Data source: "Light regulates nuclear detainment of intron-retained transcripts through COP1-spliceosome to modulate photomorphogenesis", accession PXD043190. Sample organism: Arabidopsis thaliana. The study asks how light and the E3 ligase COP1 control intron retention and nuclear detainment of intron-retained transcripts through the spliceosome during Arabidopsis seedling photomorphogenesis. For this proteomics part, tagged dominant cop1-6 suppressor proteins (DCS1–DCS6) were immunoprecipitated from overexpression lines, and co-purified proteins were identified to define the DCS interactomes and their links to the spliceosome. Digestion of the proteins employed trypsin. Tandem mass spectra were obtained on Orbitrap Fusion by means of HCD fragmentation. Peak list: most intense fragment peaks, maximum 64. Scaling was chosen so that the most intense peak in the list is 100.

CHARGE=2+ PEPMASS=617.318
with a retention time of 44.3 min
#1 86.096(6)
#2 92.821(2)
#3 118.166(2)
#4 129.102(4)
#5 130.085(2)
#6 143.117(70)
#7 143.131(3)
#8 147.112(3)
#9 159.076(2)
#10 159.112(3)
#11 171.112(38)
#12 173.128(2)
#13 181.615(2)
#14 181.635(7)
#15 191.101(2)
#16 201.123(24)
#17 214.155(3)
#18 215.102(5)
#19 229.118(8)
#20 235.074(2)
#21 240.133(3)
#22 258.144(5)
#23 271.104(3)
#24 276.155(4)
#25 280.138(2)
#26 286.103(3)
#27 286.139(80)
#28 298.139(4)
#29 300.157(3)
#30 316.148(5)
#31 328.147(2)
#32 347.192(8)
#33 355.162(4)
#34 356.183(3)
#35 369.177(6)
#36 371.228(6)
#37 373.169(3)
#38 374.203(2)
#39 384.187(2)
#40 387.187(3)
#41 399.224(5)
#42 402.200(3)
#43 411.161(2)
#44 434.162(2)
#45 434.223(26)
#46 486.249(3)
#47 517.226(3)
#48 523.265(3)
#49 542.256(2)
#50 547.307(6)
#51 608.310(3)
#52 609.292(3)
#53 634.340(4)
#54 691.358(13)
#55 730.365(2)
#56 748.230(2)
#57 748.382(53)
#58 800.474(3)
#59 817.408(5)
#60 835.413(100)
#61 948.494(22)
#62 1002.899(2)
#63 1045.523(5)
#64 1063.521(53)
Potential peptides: {"AVDLSGGSISAEK": "99%"}
Chemical formula: C51H88N14O21; Calculated mass: 1232.6248 Da; Share of listed intensity explained: 87%; Bond coverage: 11 of 12; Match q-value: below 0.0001; Order not shown by the fragments: A1-V2
Identified fragments:
* 147.11 = y1
* 276.16 = y2
* 347.19 = y3
* 434.22 = y4
* 547.31 = y5
* 634.34 = y6
* 691.36 = y7
* 748.38 = y8
* 835.41 = y9
* 948.49 = y10
* 1063.52 = y11
* 171.11 = b2
* 286.14 = b3
* 399.22 = b4
* 129.10 = y1-H2O
* 130.09 = y1-NH3
* 730.37 = y8-H2O
* 817.41 = y9-H2O
* 1045.52 = y11-H2O
* 523.27 = y11-H2O++
* 143.12 = a2
* 258.14 = a3
* 371.23 = a4
* 608.31 = precursor-H2O++
* 159.08 = SA internal
* 173.13 = LS-CO internal
* 201.12 = LS internal
* 215.10 = VD internal
* 229.12 = DL internal
* 298.14 = DLS-H2O internal
* 316.15 = DLS internal
* 373.17 = DLSG internal
* 86.10 = imm. L/I